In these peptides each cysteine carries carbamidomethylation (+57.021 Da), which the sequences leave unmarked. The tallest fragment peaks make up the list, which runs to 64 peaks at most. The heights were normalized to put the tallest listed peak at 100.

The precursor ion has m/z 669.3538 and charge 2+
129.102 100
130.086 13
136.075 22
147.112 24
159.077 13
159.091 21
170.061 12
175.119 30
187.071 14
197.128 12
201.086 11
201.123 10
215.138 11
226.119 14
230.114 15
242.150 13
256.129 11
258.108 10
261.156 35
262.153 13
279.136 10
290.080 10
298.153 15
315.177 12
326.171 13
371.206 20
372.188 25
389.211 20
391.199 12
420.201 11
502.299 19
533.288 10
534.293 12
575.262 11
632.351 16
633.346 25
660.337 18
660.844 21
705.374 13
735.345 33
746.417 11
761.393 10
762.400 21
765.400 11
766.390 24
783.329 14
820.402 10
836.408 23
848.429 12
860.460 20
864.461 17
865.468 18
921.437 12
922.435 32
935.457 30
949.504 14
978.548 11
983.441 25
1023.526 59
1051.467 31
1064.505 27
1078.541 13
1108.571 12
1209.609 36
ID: KWYNLMIQNK 0.99
Chemical formula: C62H96N16O15S | Share of listed intensity explained: 48% | Protein: Succinate-semialdehyde dehydrogenase, mitochondrial (ALDH5A1, P51649) | Organism: Homo sapiens | Observed mass: 1336.693 Da | Residues whose order the peaks leave open: none
Ion assignments: 147.11 y_1; 261.16 y_2; 389.21 y_3; 502.30 y_4; 633.35 y_5; 746.42 y_6; 860.46 y_7; 1023.53 y_8; 1209.61 y_9; 315.18 b_2; 705.37 b_5; 836.41 b_6; 949.50 b_7; 129.10 y_1-H2O; 130.09 y_1-NH3; 371.21 y_3-H2O; 372.19 y_3-NH3; 298.15 b_2-NH3; 575.26 b_4-NH3; 660.34 parent-H2O++; 660.84 parent-NH3++; 391.20 int(YNL); 136.08 imm. Y; 159.09 imm. W

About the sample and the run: The sample originates from Homo sapiens. Sample details: material: retinal pigment epithelium, organelle-enriched fraction; clinical group: no AMD (Minnesota Grading System stage 1). Peptides were produced with trypsin as the protease. The spectra were recorded on Orbitrap Fusion Lumos.